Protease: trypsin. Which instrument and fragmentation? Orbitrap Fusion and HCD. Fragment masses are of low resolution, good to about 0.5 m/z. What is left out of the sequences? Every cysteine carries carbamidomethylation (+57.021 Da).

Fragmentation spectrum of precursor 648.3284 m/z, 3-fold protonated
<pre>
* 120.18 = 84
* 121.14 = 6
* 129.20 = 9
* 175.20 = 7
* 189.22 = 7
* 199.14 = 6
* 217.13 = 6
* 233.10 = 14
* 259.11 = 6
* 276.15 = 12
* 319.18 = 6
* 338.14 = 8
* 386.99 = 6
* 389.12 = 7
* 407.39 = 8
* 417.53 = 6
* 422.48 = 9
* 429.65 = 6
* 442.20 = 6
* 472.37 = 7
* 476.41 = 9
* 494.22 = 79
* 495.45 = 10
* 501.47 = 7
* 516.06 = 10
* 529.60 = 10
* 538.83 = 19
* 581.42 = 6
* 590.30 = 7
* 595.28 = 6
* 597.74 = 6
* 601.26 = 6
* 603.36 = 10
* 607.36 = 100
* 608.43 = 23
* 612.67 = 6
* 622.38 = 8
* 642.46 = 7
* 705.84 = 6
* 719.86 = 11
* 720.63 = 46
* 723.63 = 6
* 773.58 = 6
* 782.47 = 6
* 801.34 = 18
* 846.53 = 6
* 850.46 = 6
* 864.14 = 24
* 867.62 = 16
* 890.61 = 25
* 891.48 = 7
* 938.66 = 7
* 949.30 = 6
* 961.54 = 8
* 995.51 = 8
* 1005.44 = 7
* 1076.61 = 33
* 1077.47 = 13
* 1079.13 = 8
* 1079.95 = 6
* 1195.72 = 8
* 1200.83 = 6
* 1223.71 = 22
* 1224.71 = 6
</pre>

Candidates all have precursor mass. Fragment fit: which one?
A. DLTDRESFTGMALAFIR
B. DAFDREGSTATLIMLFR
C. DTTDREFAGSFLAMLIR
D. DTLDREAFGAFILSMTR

Candidate D, DTLDREAFGAFILSMTR.

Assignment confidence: 99%
Peak annotations: 120.18 F immonium | 175.20 y1 | 189.22 a2 | 199.14 b2-H2O | 217.13 b2 | 259.11 y2-NH3 | 276.15 y2 | 407.39 y3 | 476.41 y4-H2O | 494.22 y4 | 538.83 b10++ or y14+++ | 590.30 y5-NH3 | 601.26 b5 | 603.36 b11-H2O++ | 607.36 y5 | 608.43 y5 13C | 720.63 y6 | 801.34 b7 | 850.46 y7-NH3 | 864.14 y15++ | 867.62 y7 | 938.66 y8 | 995.51 y9 | 1005.44 b9 | 1076.61 b10 | 1077.47 b10 13C | 1195.72 y11-H2O or a11 | 1223.71 b11 | 1224.71 b11 13C